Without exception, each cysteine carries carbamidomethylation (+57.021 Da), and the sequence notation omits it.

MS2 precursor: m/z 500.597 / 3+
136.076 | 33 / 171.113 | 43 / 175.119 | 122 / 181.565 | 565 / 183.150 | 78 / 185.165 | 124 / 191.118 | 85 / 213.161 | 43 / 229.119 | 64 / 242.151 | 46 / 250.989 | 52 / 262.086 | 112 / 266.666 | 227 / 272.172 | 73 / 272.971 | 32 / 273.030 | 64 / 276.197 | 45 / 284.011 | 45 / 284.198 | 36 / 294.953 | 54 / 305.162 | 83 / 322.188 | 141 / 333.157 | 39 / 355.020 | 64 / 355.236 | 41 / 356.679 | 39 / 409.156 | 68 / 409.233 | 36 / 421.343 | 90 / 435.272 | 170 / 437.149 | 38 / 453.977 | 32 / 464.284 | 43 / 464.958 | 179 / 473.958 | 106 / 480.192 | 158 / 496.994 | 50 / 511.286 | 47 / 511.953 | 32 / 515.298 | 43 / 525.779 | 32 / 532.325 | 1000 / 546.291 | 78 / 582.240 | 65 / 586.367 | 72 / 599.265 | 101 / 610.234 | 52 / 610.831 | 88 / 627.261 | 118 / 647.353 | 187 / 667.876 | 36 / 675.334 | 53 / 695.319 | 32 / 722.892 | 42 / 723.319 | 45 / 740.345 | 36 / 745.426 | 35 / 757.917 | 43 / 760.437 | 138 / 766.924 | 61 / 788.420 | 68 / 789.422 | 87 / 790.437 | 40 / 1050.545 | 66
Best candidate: AFNM(ox)FILDPIFR (confidence 99%)
PTMs: oxidation on M4; Backbone bonds with an ion: 9 of 11; Species: Saccharomyces cerevisiae; Precursor neutral mass: 1498.769 Da; Stretches of unproven order: A1-N3
Ions assigned:
m/z 175.119: y1
m/z 191.118: a2
m/z 229.119: int. LD
m/z 262.086: int. NM(ox)
m/z 266.666: y4 2+
m/z 305.162: a3
m/z 322.188: y2
m/z 333.157: b3
m/z 409.156: int. FNM(ox)
m/z 435.272: y3
m/z 480.192: b4
m/z 515.298: y4-NH3
m/z 532.325: y4
m/z 599.265: a5
m/z 610.234: b5-NH3
m/z 627.261: b5
m/z 647.353: y5
m/z 723.319: b6-NH3
m/z 740.345: b6
m/z 760.437: y6

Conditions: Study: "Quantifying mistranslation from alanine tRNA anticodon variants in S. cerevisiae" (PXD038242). The biological source of the sample is Saccharomyces cerevisiae. Recorded for this sample: material: cells; medium: medium lacking leucine and uracil. Proteins were proteolysed with trypsin. MS/MS on Orbitrap Eclipse, fragmentation by HCD.